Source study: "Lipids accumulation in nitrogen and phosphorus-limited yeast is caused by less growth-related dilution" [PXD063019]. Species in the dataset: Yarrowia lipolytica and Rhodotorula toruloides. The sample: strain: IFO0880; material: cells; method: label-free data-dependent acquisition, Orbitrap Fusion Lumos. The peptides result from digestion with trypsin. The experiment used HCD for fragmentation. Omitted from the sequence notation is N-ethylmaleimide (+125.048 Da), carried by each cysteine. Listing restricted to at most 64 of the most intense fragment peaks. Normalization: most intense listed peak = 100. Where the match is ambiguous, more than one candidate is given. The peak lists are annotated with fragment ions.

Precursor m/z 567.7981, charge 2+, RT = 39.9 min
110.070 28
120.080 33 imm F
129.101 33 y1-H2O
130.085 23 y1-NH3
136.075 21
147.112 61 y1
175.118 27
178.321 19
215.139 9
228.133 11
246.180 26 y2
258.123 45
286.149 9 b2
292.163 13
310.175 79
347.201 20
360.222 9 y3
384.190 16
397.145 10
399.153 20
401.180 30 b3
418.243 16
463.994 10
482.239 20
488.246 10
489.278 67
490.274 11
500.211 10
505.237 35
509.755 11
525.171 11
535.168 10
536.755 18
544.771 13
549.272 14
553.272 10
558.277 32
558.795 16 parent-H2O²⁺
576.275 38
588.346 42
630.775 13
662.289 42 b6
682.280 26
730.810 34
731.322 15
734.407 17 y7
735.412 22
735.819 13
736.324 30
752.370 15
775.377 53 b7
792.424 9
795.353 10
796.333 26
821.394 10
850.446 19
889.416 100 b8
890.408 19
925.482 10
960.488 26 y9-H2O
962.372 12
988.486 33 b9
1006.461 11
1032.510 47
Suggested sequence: REDGGFLNVK - very high, 98%
PTMs: none | Molecular formula: C49H79N15O16 | Monoisotopic mass: 1133.5829 Da | Precursor error: -1.1 ppm | Explained intensity: 33% | Order not fixed by the main ion series: R1-E2, G4-F6